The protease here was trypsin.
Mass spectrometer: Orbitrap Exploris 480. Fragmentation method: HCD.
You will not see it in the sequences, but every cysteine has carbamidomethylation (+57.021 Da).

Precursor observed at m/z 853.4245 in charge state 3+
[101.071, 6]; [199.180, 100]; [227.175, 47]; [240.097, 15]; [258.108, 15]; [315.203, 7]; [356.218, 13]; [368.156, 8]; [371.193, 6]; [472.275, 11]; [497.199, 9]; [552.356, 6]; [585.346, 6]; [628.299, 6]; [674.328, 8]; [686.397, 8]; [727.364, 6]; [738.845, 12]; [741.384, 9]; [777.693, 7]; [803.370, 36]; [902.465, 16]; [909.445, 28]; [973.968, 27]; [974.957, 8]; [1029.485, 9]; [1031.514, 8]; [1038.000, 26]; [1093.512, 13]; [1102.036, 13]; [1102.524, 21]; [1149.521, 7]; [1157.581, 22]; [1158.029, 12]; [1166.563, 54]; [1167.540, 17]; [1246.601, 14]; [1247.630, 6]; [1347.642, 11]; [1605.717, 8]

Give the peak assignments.
315.203 = y3 +PAK; 585.346 = y6 +GGR; 686.397 = y7 +T; 902.465 = y9 +SE; 1031.514 = y10 +E; 1246.601 = y13 +GGT; 1347.642 = y14 +T; 674.328 = y14 2+; 738.845 = y15 2+ +E; 1605.717 = y16 +E; 803.370 = y16 2+; 909.445 = y18 2+ +LV; 973.968 = y19 2+ +E; 1038.000 = y20 2+ +Q; 1102.036 = y21 2+ +Q; 1166.563 = y22 2+ +E; 227.175 = b2 +LI; 356.218 = b3 +E; 741.384 = b6 +QQE; 1029.485 = y20-NH3 2+; 1093.512 = y21-NH3 2+; 1158.029 = y22-NH3 2+; 199.180 = a2; 240.097 = internal EQ-H2O; 258.108 = internal EQ; 371.193 = internal IEQ; 101.071 = Q immonium

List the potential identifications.
LIEQQELVEETGGTESETGGRPAK, 0.99

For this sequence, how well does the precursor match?
Expected m/z 853.4242; deviation +0.4 ppm.

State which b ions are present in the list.
b2, b3 and b6.